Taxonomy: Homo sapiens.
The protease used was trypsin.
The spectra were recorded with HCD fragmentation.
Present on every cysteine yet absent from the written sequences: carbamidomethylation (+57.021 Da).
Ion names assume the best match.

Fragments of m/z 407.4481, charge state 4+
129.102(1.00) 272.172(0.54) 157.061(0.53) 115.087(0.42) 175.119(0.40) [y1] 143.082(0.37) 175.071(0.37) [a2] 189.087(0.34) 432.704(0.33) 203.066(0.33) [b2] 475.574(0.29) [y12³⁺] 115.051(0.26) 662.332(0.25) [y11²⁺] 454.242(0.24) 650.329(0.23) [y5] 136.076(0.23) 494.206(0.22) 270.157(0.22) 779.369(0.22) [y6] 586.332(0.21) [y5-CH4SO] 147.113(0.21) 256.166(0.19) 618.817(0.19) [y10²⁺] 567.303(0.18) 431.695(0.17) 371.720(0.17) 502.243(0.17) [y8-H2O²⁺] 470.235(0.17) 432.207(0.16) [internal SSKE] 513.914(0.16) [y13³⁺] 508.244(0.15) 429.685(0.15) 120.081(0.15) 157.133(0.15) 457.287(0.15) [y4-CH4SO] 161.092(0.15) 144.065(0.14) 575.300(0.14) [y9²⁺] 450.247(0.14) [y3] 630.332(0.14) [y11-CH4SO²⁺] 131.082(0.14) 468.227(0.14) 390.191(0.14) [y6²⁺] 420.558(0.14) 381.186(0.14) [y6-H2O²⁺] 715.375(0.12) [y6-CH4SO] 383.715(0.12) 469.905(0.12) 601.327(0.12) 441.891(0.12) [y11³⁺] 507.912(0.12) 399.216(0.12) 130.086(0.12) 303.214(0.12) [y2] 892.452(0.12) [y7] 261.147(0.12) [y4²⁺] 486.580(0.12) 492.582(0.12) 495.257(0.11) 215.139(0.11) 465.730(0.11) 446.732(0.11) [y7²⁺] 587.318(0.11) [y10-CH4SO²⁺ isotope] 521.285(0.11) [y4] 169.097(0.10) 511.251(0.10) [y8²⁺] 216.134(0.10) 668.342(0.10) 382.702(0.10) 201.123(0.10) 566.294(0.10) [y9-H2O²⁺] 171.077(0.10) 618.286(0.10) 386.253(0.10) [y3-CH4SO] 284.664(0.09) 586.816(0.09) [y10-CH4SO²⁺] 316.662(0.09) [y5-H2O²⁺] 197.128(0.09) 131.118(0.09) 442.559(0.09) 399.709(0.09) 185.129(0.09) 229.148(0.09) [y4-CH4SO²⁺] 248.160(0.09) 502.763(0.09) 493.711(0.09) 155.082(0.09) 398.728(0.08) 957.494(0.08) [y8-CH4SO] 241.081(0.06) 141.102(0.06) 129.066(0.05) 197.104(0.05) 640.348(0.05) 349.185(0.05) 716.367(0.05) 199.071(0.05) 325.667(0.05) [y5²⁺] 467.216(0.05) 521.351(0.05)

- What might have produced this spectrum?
  SDTSSKEIEEAM[Oxidation]KR
How sure: secure
Could also be: -

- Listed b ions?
  b2.

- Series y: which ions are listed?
  y1, y2, y3, y4, y5, y6, y7, y8, y9, y10, y11, y12 and y13.

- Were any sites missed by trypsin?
  After K6 and K13; 2 in total.